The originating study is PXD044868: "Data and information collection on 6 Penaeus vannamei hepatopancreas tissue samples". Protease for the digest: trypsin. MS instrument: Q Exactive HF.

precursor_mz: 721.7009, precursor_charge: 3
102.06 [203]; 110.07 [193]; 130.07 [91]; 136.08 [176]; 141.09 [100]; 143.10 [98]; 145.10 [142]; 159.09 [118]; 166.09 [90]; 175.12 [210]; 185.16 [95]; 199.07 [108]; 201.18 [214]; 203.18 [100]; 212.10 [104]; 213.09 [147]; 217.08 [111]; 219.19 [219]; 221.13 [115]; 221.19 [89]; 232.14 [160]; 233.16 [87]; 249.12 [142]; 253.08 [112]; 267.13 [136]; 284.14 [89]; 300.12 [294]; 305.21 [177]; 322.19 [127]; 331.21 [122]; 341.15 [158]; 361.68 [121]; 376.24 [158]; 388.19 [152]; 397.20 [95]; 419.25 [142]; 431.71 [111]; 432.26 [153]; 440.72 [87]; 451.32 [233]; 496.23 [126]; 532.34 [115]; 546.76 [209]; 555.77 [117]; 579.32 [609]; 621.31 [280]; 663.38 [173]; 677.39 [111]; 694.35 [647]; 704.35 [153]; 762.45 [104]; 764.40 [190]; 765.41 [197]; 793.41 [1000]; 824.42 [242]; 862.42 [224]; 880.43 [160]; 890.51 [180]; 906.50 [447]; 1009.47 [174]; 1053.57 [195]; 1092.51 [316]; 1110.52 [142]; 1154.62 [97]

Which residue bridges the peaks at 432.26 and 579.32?
Delta = 147.06; match: phenylalanine (F) (residue mass 147.07).

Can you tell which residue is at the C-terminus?
R (arginine).

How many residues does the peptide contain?
18 residues long.

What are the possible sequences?
[+304.2054]-GSGDTASETFLVDFTVGR
Est. probability: 0.99
Alternative assignments: -

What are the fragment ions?
y1	175.12
y2	232.14
y3	331.21
y4	432.26
y5	579.32
y6	694.35
y8	906.50
y9	1053.57
y10	1154.62
b4	621.31
b6	793.41
b7	880.43
b8	1009.47
b9	1110.52
b5-H2O	704.35
b7-H2O	862.42
b9-H2O	1092.51
a6	765.41
int. DT-H2O	199.07
int. DT	217.08
int. TF-CO	221.13
int. TF	249.12
Imm-E	102.06

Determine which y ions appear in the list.
y1, y2, y3, y4, y5, y6, y8, y9 and y10.

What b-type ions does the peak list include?
b4, b6, b7, b8 and b9.

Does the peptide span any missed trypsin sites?
There are none.